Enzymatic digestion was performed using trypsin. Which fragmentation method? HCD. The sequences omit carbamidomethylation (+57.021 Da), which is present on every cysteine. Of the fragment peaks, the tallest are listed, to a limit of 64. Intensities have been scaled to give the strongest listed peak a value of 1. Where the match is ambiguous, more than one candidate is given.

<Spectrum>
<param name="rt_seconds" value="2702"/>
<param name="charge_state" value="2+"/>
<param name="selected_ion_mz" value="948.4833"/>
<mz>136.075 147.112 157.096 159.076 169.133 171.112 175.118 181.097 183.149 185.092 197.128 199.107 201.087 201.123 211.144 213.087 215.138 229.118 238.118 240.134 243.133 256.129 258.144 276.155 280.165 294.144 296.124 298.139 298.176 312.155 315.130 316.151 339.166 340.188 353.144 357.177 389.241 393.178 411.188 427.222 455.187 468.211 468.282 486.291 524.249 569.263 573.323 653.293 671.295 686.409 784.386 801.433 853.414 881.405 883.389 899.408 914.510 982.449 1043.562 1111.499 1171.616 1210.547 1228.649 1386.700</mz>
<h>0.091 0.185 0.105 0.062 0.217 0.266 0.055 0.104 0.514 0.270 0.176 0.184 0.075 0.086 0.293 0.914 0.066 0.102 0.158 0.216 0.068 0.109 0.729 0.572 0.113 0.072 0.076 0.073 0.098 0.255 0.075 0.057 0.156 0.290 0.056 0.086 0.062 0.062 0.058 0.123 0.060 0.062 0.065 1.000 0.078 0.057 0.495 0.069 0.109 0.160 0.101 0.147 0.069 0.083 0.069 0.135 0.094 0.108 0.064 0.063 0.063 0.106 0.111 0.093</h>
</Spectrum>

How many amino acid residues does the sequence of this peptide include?
The peptide has 19 residues.

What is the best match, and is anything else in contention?
VPDPTGTGGAEIDISPIEK (confidence 0.99)

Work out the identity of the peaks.
147.112 y1, 157.096 int SP-CO, 159.076 int TG, 169.133 a2, 171.112 int PT-CO, 181.097 int PT-H2O, 183.149 int PI-CO, 185.092 int SP, 197.128 b2, 199.107 int PT, 201.087 int AE, 201.123 int IS, 211.144 int PI, 213.087 int PD, 215.138 int EI-CO, 229.118 int ID, 238.118 int PTG-H2O, 243.133 int EI, 256.129 int PTG, 258.144 y2-H2O, 276.155 y2, 280.165 int ISP-H2O, 294.144 b3-H2O, 298.139 int DIS-H2O, 298.176 int ISP, 312.155 b3, 315.130 int GGAE, 316.151 int DIS, 340.188 int PIE, 357.177 int PTGT, 389.241 y3, 411.188 int PDPT, 468.211 int PDPTG, 468.282 y4-H2O, 486.291 y4, 573.323 y5, 686.409 y6, 784.386 y16-NH3++, 801.433 y7, 853.414 b10, 914.510 y8, 982.449 b11, 1043.562 y9, 1171.616 y11, 1210.547 b13, 1228.649 y12, 1386.700 y14

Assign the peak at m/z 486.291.
You are looking at y4 at m/z 486.291, which corresponds to the last 4 residues (PIEK), charge 1+.

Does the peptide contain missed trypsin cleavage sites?
None were missed.

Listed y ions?
y1, y2, y3, y4, y5, y6, y7, y8, y9, y11, y12 and y14.

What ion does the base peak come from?
The ion observed at m/z 486.291 is y4. It represents the last 4 residues (PIEK), charge 1+.